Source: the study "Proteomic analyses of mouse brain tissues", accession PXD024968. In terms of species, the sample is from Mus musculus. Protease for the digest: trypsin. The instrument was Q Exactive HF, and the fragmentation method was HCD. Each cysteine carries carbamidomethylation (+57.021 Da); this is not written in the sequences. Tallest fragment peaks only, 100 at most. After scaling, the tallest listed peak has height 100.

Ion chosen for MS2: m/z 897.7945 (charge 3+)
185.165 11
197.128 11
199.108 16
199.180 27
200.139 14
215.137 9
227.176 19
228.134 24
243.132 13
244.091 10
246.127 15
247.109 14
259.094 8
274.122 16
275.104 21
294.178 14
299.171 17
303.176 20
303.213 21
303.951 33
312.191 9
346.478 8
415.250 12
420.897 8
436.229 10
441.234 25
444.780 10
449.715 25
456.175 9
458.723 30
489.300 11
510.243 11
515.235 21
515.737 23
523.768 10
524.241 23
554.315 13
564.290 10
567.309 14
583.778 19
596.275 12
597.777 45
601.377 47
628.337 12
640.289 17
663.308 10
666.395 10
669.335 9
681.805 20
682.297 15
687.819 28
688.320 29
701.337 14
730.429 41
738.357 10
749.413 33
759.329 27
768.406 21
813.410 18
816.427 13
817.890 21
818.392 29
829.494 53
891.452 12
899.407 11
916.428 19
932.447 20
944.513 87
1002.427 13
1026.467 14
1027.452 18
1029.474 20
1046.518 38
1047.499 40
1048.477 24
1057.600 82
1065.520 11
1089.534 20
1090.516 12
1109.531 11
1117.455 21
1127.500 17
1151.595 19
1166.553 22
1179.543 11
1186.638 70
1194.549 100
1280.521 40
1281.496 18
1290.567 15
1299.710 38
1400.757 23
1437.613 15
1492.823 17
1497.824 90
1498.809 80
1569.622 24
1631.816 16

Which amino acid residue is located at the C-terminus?
R, that is, arginine.

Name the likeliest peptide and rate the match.
NLAHQHQSMFPTLEIDVEGQLKR, 99%

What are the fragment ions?
1194.549 -> b10, 1497.824 -> y13, 944.513 -> y8, 1057.600 -> y9, 1186.638 -> y10, 829.494 -> y7, 601.377 -> y5, 597.777 -> b10++, 730.429 -> y6, 1299.710 -> y11, 749.413 -> y13++, 458.723 -> b8++, 688.320 -> b12-NH3++, 818.392 -> b14++ 13C, 687.819 -> b12-H2O++, 441.234 -> internal-PTLE, 449.715 -> b8-H2O++, 228.134 -> b2, 1400.757 -> y12, 524.241 -> b9++, 515.737 -> b9-NH3++, 1166.553 -> a10, 515.235 -> b9-H2O++, 817.890 -> b14++, 303.213 -> y2, 1029.474 -> b9-H2O, 916.428 -> b8, 299.171 -> b3, 199.108 -> internal-PT, 200.139 -> a2, 701.337 -> b6, 294.178 -> internal-PTL-H2O, 554.315 -> internal-PTLEI, 243.132 -> internal-LE, 415.250 -> y7++, 1065.520 -> b19-H2O++, 197.128 -> internal-TL-H2O, 899.407 -> b8-NH3, 564.290 -> b5, 436.229 -> b4, 312.191 -> internal-PTL, 215.137 -> internal-TL